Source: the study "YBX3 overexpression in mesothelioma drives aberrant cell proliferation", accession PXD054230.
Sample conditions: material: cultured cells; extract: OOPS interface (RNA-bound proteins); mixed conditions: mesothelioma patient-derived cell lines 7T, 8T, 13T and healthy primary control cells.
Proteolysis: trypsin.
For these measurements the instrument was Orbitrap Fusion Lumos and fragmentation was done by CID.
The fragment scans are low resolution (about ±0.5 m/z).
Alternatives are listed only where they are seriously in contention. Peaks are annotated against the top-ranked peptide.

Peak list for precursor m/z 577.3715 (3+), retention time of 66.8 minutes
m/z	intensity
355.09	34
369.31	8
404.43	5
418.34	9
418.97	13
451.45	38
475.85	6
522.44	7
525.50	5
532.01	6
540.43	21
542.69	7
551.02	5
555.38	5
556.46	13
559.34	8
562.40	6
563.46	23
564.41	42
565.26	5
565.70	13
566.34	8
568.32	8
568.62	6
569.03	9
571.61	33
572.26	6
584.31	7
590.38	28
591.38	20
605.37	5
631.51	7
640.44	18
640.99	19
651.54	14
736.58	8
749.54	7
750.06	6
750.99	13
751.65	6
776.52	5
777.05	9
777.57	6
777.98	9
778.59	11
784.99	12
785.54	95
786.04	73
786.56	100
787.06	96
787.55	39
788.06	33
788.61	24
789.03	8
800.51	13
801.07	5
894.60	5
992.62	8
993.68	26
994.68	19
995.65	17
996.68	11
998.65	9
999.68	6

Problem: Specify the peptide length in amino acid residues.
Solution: Number of residues: 7.

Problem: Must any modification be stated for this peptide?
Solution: Yes, list a TMTpro tag on the N-terminus, a TMTpro tag on K1 and a TMTpro tag on K7.

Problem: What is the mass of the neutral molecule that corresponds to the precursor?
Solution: 1729.093 Da; that is (m/z − 1.00728) times 3.

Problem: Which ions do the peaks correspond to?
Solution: 369.31 b1^2+ | 418.97 b2^2+ | 451.45 y1 | 475.85 b3^2+ | 540.43 b4^2+ | 564.41 y2 | 565.26 y2 isotope | 571.61 p-18^3+ | 640.44 b6^2+ | 651.54 y3 | 894.60 y5 | 993.68 y6 | 994.68 y6 isotope

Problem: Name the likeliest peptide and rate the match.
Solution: [TMTpro]-K[TMTpro]VNESIK[TMTpro]
Certainty: 0.98

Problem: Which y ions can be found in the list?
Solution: y1, y2, y3, y5 and y6.

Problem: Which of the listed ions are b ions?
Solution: b1, b2, b3, b4 and b6.

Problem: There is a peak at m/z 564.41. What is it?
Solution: The signal at m/z 564.41 is annotated y2: the last 2 residues (IK), charge 1+.